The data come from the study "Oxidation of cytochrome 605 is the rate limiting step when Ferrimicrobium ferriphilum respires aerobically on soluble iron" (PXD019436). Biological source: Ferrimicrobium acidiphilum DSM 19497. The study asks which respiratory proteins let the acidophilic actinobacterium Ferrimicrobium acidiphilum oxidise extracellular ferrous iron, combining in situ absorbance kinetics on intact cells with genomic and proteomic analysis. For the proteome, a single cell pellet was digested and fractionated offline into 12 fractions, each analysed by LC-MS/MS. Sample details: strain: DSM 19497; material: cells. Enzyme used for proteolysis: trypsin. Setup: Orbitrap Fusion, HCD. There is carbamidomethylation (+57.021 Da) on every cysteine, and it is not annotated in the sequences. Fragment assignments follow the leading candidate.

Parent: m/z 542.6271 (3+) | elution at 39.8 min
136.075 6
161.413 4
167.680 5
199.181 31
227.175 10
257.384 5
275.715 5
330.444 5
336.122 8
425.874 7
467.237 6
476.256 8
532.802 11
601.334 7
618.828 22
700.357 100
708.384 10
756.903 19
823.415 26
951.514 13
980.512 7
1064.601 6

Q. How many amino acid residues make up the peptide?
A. Residue count: 13.

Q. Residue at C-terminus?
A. Arginine, R.

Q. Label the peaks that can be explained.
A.
708.384 → y5
823.415 → y6 +D
951.514 → y7 +K
476.256 → y7^2
1064.601 → y8 +L
532.802 → y8^2
618.828 → y10^2 +GD
700.357 → y11^2 +Y
756.903 → y12^2 +L
227.175 → b2 +LL
199.181 → a2
336.122 → internal YGD
136.075 → imm(Y)

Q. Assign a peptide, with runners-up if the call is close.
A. LLYGDLKDWYLAR, 0.99

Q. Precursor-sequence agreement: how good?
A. Theoretical m/z 542.6277; mass error -1.1 ppm.

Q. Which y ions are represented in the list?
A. y5, y6, y7, y8, y10, y11 and y12.

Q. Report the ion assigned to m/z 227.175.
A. The peak at m/z 227.175 is b2: the first 2 residues (LL), charge 1+.